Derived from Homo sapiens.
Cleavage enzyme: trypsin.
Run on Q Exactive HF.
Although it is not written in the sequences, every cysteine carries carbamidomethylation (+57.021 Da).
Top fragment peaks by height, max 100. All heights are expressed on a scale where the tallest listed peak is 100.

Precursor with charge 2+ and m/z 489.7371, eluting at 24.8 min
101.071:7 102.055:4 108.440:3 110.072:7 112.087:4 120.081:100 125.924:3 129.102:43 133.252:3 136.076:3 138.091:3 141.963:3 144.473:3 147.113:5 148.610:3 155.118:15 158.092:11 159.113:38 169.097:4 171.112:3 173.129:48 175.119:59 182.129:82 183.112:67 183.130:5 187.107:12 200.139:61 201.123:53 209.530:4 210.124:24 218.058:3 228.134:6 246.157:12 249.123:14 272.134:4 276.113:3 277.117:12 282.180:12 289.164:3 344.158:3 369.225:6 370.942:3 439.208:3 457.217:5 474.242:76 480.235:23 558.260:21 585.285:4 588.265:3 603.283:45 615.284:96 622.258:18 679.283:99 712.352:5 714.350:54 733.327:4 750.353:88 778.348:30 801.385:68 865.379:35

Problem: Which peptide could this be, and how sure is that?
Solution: {"ISVGGNM(+15.99)ER": 0.99}

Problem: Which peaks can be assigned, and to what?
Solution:
175.119 y1
622.258 y5
679.283 y6
778.348 y7
865.379 y8
201.123 b2
158.092 y1-NH3
558.260 y5-CH4SO
615.284 y6-CH4SO
714.350 y7-CH4SO
801.385 y8-CH4SO
183.112 b2-H2O
282.180 b3-H2O
173.129 a2
102.055 immonium E
112.087 immonium R-NH3

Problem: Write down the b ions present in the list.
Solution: b2.